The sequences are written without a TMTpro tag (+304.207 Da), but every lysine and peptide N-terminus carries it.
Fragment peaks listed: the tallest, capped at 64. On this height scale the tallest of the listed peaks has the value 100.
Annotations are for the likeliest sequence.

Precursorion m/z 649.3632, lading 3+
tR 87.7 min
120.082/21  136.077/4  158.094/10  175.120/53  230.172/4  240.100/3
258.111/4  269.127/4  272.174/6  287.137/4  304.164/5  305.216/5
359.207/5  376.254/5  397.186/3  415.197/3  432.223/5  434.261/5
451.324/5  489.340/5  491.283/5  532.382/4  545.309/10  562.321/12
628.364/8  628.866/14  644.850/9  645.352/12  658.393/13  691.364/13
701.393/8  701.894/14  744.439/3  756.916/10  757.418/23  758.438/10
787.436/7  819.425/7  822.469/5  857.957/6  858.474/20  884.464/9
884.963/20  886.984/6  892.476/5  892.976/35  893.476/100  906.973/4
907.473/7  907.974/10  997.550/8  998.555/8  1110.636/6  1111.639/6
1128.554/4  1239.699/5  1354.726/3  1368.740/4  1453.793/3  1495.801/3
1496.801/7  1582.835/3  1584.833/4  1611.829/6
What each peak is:
- 158.09: y1-NH3
- 175.12: y1
- 240.10: GAE-H2O internal
- 258.11: GAE internal
- 287.14: y2-NH3
- 304.16: y2
- 305.22: cleaved tag
- 415.20: y3-NH3
- 432.22: y3
- 434.26: b1
- 491.28: b2
- 545.31: y4
- 562.32: b3
- 628.36: y10²⁺
- 644.85: b9²⁺
- 645.35: b9²⁺ 13C
- 658.39: y5
- 691.36: b4
- 701.39: b10²⁺
- 756.92: y13²⁺
- 787.44: y6
- 819.43: b5
- 858.47: y7
- 997.55: y8-NH3
- 998.56: y8-NH3 13C
- 1110.64: y9-NH3
- 1111.64: y9-NH3 13C
- 1495.80: y13-NH3
Peptide matches:
  EGAEQLRAELLQER | very strong, 99%
PTMs: only the fixed ones | Chemical formula: C76[13C]7H141N23[15N]2O28 | Precursor mass error: +6.4 ppm | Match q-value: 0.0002 | From protein: NEDD4-binding protein 3 (N4bp3, Q8C7U1) | Protein positions: 456-469 | Neutral mass: 1945.068 Da | Residues whose order the peaks leave open: L6-R7

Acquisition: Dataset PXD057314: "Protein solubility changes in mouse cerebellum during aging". Sample organism: Mus musculus. Sample details: run type: fraction series; material: cerebellum; fraction: 54. The protease here was trypsin. How were the spectra acquired? On Orbitrap Exploris 480, using HCD.